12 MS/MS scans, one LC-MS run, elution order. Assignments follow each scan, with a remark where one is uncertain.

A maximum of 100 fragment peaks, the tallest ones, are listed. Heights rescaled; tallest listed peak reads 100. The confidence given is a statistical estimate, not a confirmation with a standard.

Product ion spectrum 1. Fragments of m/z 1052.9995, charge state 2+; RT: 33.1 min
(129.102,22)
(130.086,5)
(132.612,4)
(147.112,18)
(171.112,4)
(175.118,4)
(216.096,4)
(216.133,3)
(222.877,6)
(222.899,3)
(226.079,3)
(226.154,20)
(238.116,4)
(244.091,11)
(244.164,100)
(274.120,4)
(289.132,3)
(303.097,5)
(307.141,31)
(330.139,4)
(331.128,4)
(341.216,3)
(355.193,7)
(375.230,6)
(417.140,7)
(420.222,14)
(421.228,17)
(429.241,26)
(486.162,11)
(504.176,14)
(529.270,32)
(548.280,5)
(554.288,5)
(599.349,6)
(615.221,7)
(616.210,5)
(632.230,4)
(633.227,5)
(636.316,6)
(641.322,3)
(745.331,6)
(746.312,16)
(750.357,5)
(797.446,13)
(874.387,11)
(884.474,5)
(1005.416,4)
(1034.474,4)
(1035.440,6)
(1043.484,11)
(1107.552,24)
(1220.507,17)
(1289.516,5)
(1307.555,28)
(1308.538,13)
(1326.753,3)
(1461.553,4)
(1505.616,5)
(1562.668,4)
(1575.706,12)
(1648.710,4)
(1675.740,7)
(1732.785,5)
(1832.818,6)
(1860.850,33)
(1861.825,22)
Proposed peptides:
1. RLSGDSEEMSQSPTGLGQPK picked at isotope +1 (firm, 99%)
Explained peaks: 129.10: y1-H2O, 130.09: y1-NH3, 147.11: y1, 171.11: internal GL, 216.10: internal SQ, 226.15: y2-H2O, 244.16: y2, 355.19: y3-NH3, 429.24: y4, 529.27: b5, 554.29: internal PTGLGQ, 599.35: y6, 745.33: b7, 797.45: y8, 874.39: b8, 884.47: y9, 1005.42: b9, 1043.48: precursor-H2O^2, 1220.51: b11, 1289.52: b12-H2O, 1307.56: b12, 1505.62: b14, 1562.67: b15, 1575.71: y15, 1675.74: b16, 1732.79: b17, 1860.85: b18

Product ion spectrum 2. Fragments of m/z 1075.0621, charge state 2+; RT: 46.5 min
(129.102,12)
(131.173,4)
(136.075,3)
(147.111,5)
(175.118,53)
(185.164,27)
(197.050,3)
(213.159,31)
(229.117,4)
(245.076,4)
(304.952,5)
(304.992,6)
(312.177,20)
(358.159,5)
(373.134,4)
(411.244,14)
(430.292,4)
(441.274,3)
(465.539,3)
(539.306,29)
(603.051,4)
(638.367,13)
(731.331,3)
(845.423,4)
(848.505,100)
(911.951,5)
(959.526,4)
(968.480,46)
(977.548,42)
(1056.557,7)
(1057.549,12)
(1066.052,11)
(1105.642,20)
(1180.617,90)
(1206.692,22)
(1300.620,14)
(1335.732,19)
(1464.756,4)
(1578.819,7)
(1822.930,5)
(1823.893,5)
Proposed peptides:
1. LVLDENEETKEPLVQVHR picked at isotope +1 (firm, 99%)
Explained peaks: 175.12: y1, 185.16: a2, 213.16: b2, 229.12: internal LD, 245.08: internal DE, 312.18: y2, 358.16: internal LDE, 373.13: internal ENE, 411.24: y3, 441.27: b4, 539.31: y4, 638.37: y5, 845.42: y14-H2O^2, 848.51: y7, 911.95: y15^2, 968.48: y16^2, 977.55: y8, 1066.05: precursor-NH3^2, 1105.64: y9, 1206.69: y10, 1300.62: b11, 1335.73: y11, 1578.82: y13

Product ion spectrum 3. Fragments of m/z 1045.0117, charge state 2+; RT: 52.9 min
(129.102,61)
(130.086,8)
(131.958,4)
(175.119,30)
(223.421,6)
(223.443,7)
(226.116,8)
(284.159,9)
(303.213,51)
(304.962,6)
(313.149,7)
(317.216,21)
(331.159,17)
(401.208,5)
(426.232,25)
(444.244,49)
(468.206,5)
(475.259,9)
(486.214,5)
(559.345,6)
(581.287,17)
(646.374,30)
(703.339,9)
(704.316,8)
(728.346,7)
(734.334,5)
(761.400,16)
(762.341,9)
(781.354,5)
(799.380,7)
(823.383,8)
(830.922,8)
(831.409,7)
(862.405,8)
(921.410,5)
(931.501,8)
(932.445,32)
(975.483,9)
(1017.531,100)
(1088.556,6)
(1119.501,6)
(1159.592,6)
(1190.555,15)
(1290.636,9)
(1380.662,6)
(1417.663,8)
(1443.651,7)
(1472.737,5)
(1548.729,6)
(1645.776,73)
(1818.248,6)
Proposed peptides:
1. SDKLPEEMALLQGSN[Deamidated]GDKR (good, 95%)
Explained peaks: 175.12: y1, 303.21: y2, 313.15: b3-H2O, 331.16: b3, 401.21: y3-NH3, 426.23: b4-H2O, 444.24: b4, 475.26: y4, 734.33: y7, 781.35: b7-H2O, 799.38: b7, 823.38: y15^2, 862.41: y8, 975.48: y9, 1088.56: y10, 1159.59: y11, 1290.64: y12, 1548.73: y14, 1645.78: y15

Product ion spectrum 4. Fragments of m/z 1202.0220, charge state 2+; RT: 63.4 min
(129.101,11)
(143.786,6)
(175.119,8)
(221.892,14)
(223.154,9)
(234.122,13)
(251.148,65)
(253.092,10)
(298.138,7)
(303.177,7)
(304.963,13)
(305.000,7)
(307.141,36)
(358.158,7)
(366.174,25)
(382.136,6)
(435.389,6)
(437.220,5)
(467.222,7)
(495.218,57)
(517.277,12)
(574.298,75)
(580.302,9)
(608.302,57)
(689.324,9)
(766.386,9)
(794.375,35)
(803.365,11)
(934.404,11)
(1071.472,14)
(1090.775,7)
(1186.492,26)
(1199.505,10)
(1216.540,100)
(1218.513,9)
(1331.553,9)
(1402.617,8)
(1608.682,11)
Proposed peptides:
1. LHDELWYNDPGQMNDGPLC[Carbamidomethyl]K picked at isotope +1 (firm, 99%)
Explained peaks: 129.10: y1-H2O, 223.15: a2, 251.15: b2, 253.09: internal HD, 307.14: y2, 358.16: internal DEL, 366.17: b3, 382.14: internal HDE, 467.22: a4, 495.22: b4, 517.28: y4, 574.30: y5, 580.30: a5, 608.30: b5, 689.32: y6, 766.39: a6, 794.38: b6, 803.37: y7, 934.40: y8, 1071.47: b8, 1199.51: y11-NH3, 1216.54: y11, 1331.55: y12, 1608.68: y14

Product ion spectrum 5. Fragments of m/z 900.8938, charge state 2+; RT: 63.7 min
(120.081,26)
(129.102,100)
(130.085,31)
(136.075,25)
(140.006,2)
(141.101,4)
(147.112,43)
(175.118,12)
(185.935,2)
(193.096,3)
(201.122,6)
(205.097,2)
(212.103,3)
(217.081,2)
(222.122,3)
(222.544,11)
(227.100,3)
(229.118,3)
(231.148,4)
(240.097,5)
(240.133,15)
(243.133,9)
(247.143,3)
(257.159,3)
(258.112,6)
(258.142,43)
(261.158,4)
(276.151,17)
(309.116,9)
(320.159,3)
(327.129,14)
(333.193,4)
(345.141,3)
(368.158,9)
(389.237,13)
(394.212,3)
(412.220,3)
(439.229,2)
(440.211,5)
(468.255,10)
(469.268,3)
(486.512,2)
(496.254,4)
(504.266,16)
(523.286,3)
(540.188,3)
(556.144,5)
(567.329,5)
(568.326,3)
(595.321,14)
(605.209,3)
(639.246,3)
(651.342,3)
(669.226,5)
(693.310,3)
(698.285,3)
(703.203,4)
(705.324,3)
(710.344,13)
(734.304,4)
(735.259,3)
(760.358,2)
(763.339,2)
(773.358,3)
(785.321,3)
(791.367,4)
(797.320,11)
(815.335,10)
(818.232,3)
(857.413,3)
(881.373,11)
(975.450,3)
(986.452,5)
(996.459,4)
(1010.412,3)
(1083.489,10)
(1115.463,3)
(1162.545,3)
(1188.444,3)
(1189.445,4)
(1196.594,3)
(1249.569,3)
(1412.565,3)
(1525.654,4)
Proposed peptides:
1. KFGYVDFESAEDLEK with an aluminium ion in place of three protons (+23.958 Da) (unlocalised) (good, 90%)
Explained peaks: 120.08: imm F, 129.10: y1-H2O, 130.09: y1-NH3, 136.08: imm Y, 147.11: y1, 201.12: internal DL-CO, 205.10: internal FG, 217.08: internal ES, 229.12: internal DL, 243.13: internal LE, 258.14: y2-H2O, 276.15: y2, 320.16: internal GYV, 333.19: b3, 368.16: internal FGY, 389.24: y3, 496.25: b4, 504.27: y4, 567.33: a5, 595.32: b5, 639.25: y5-H2O, 710.34: b6, 763.34: b13^2, 797.32: y7-H2O, 815.34: y7, 857.41: b7, 986.45: b8, 1188.44: y10-H2O, 1189.45: y10-NH3, 1412.57: b12, 1525.65: b13

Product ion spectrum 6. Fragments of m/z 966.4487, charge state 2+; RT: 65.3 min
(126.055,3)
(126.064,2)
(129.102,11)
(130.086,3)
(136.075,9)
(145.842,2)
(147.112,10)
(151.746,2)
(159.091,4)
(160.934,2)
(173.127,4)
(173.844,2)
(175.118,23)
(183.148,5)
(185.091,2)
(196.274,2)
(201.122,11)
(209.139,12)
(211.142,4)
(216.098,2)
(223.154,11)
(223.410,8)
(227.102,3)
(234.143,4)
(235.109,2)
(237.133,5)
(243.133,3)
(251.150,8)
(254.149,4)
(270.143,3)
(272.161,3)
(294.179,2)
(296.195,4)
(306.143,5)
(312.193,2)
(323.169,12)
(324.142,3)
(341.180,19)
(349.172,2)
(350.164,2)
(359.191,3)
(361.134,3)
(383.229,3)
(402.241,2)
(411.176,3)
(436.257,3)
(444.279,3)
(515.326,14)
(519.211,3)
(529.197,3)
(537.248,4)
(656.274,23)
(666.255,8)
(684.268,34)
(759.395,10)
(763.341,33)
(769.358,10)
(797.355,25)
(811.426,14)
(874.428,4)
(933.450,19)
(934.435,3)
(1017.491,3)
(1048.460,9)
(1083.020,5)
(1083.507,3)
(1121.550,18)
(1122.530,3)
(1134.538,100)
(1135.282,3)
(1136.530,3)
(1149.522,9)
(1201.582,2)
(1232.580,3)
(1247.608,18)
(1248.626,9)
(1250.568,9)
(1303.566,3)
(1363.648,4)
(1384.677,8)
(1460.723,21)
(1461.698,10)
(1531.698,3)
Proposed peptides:
1. TGDSWHIPYDEDLVQR picked at isotope +1 (firm, 99%)
Explained peaks: 136.08: imm Y, 159.09: imm W, 175.12: y1, 361.13: b4, 402.24: y3, 411.18: internal SWH, 515.33: y4, 529.20: b5-H2O, 656.27: a6, 666.26: b6-H2O, 684.27: b6, 759.40: y6, 769.36: a7, 797.36: b7, 874.43: y7, 1134.54: y9, 1247.61: y10, 1384.68: y11

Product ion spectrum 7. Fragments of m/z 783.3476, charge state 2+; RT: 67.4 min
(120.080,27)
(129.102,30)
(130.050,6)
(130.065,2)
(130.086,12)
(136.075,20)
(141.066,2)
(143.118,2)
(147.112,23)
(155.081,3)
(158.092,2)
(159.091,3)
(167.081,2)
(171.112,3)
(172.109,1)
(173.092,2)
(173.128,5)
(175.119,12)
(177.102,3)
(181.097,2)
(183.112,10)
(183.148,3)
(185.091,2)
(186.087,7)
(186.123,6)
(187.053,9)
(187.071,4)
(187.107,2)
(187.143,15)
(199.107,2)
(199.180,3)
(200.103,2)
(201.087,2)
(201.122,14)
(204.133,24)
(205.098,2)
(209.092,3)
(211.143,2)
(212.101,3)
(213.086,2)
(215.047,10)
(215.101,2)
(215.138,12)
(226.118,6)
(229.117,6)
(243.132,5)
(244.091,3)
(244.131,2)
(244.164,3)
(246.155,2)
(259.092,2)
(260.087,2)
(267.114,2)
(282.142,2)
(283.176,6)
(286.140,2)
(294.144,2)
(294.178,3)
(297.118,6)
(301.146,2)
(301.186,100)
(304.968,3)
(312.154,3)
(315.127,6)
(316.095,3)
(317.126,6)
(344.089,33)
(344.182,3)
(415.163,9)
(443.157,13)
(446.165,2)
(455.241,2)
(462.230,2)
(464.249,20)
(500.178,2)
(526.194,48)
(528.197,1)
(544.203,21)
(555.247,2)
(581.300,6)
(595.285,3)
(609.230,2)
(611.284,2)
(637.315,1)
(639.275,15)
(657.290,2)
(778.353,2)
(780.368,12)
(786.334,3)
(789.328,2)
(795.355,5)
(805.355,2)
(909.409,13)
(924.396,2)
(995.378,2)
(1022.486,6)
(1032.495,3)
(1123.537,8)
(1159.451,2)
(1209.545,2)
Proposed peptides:
1. C[Pyro-carbamidomethyl]AEVTLEGQMYPGK (fair, 75%)
Explained peaks: 129.10: y1-H2O, 130.09: y1-NH3, 136.08: imm Y, 147.11: y1, 155.08: internal PG, 158.09: internal GQ-CO, 173.09: internal AE-CO, 173.13: internal VT-CO, 183.11: internal VT-H2O, 186.09: internal GQ, 186.12: y2-H2O, 187.05: a2, 187.07: internal EG, 187.11: y2-NH3, 187.14: internal TL-CO, 201.09: internal AE, 201.12: internal VT, 204.13: y2, 215.05: b2, 215.14: internal TL, 229.12: internal EV, 243.13: internal LE, 283.18: y3-H2O, 297.12: internal EGQ-H2O, 301.19: y3, 315.13: internal EGQ, 316.10: a3, 317.13: internal GQM, 344.09: b3, 344.18: internal TLE, 415.16: a4, 443.16: b4, 446.17: internal EGQM, 464.25: y4, 526.19: b5-H2O, 544.20: b5, 595.29: y5, 639.28: b6-H2O, 657.29: b6, 780.37: y7, 786.33: b7, 909.41: y8, 1022.49: y9, 1123.54: y10

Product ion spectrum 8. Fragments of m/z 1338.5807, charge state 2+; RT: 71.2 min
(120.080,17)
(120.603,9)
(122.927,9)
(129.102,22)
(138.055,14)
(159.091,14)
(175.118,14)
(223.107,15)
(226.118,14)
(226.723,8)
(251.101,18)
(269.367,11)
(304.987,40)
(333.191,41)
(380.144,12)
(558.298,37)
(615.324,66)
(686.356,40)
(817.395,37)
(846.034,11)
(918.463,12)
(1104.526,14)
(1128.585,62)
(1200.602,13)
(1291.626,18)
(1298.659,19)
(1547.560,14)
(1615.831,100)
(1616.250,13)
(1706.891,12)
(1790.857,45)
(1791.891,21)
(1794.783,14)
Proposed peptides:
1. KMTEEFDEDSGDYPLTMAGPQWK picked at isotope +1 (good, 90%)
Explained peaks: 120.08: imm F, 129.10: y1-H2O, 159.09: imm W, 226.12: internal PQ, 333.19: y2, 558.30: y4, 615.32: y5, 686.36: y6, 817.40: y7, 918.46: y8, 1128.59: y10, 1291.63: y11, 1547.56: b13, 1794.78: y16

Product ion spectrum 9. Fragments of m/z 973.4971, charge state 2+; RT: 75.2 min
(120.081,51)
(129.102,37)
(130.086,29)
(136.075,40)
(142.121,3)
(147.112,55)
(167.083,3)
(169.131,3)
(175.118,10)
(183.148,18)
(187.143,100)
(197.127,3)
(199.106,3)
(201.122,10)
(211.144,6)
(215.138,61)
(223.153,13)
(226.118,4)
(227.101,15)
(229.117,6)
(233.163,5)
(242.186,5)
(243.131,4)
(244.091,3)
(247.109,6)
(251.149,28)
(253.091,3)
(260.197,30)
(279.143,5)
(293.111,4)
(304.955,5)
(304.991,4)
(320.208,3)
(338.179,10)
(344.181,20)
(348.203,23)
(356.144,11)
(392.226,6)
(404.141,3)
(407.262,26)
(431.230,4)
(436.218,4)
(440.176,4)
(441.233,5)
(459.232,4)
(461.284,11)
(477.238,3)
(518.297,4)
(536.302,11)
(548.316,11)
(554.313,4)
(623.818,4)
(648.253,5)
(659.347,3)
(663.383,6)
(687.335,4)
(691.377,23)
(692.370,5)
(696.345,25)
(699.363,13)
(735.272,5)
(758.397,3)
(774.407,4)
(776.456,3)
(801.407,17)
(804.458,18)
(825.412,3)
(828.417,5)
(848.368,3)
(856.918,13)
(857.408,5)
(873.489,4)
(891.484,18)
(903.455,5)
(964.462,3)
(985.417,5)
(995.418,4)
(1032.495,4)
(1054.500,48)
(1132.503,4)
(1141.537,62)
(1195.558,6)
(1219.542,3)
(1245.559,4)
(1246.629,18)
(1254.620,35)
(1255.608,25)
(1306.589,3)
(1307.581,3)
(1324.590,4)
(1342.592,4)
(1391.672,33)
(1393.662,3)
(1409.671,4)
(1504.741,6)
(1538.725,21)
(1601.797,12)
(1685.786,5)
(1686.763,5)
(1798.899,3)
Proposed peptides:
1. TIEPIHLSPEEYEFLK picked at isotope +1 (firm, 99%)
Explained peaks: 120.08: imm F, 129.10: y1-H2O, 130.09: y1-NH3, 136.08: imm Y, 147.11: y1, 183.15: internal PI-CO, 187.14: a2, 197.13: b2-H2O, 199.11: internal EP-CO, 201.12: internal LS, 211.14: internal PI, 215.14: b2, 223.15: internal IH-CO, 227.10: internal EP, 242.19: y2-H2O, 243.13: internal IE, 251.15: internal IH, 260.20: y2, 293.11: internal EY, 338.18: internal HLS, 344.18: b3, 348.20: internal PIH, 356.14: internal PEE, 407.26: y3, 440.18: internal YEF, 441.23: b4, 461.28: internal PIHL, 518.30: y4-H2O, 536.30: y4, 548.32: internal PIHLS, 554.31: b5, 623.82: b11^2, 663.38: a6, 687.34: y11-H2O^2, 691.38: b6, 696.35: y11^2, 699.36: y5, 801.41: y13^2, 804.46: b7, 828.42: y6, 856.92: y14-H2O^2, 857.41: y14-NH3^2, 873.49: b8-H2O, 891.48: b8, 1054.50: y8, 1141.54: y9, 1246.63: b11, 1254.62: y10, 1391.67: y11, 1409.67: b12, 1504.74: y12, 1538.73: b13, 1601.80: y13, 1685.79: b14, 1798.90: b15

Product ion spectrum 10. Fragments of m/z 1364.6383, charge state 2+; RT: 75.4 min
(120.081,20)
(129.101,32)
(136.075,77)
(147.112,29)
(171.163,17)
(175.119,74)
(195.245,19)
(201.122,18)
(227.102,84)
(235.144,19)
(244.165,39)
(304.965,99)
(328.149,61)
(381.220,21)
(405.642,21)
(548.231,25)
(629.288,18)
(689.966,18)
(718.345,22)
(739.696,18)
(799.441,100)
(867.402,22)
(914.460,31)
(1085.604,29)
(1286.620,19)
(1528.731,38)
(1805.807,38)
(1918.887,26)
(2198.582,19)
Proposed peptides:
1. VYPETGYINYDQLEEN[Deamidated]ASLFHPK (good, 90%)
Explained peaks: 120.08: imm F, 129.10: y1-H2O, 136.08: imm Y, 147.11: y1, 201.12: internal SL, 227.10: internal PE, 235.14: a2, 244.17: y2, 328.15: internal PET, 381.22: y3, 548.23: internal PETGY, 629.29: b6-H2O, 799.44: y7, 914.46: y8, 1528.73: y13, 1805.81: y15, 1918.89: y16

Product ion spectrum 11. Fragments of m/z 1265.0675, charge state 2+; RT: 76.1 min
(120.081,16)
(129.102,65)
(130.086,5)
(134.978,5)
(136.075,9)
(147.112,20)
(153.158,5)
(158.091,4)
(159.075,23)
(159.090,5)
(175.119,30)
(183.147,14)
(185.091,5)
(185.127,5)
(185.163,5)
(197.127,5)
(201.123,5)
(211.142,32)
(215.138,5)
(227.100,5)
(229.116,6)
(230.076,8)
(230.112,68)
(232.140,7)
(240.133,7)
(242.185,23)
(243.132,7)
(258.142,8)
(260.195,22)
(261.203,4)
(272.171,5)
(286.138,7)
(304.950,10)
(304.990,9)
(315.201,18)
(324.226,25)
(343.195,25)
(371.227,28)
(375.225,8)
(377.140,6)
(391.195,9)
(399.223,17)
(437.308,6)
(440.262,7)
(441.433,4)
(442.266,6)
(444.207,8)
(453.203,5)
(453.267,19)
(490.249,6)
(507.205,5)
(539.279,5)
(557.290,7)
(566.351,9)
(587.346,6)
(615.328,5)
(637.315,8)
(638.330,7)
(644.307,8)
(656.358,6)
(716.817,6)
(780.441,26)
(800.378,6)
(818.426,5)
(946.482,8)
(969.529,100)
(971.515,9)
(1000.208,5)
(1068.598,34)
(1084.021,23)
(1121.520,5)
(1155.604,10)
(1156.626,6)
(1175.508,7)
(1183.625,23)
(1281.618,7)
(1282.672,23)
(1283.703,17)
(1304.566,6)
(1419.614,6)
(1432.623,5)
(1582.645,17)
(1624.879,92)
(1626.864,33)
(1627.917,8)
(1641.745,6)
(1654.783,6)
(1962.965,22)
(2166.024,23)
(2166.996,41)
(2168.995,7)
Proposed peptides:
1. LKELFDAEYDEGESTYFDDLK picked at isotope +2 (good, 90%)
Explained peaks: 120.08: imm F, 129.10: y1-H2O, 130.09: y1-NH3, 136.08: imm Y, 147.11: y1, 242.19: b2, 260.20: y2, 371.23: b3, 375.23: y3, 490.25: y4, 637.32: y5, 800.38: y6, 946.48: b8

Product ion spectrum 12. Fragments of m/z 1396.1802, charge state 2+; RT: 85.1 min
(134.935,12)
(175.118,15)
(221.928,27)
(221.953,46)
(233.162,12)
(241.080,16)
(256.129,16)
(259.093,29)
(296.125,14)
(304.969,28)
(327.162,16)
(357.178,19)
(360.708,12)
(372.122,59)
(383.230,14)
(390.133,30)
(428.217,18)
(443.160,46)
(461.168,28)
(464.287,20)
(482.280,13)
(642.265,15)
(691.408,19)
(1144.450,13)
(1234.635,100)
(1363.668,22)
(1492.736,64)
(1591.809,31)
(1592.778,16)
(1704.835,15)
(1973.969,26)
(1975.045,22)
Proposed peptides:
1. EEMALGADPTALVEEPESMVNLAFVK picked at isotope +1 (good, 90%)
Explained peaks: 241.08: b2-H2O, 259.09: b2, 357.18: internal LGAD, 372.12: b3-H2O, 383.23: internal PTAL, 390.13: b3, 443.16: b4-H2O, 461.17: b4, 464.29: y4, 691.41: y6, 1234.64: y11, 1363.67: y12, 1492.74: y13, 1591.81: y14

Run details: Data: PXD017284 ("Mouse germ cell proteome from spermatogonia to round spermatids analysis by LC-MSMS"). Biological source: Mus musculus. Sample conditions: material: male germ cells; fraction: fraction 1. Protease for the digest: trypsin. Data were collected with HCD fragmentation on Q Exactive HF.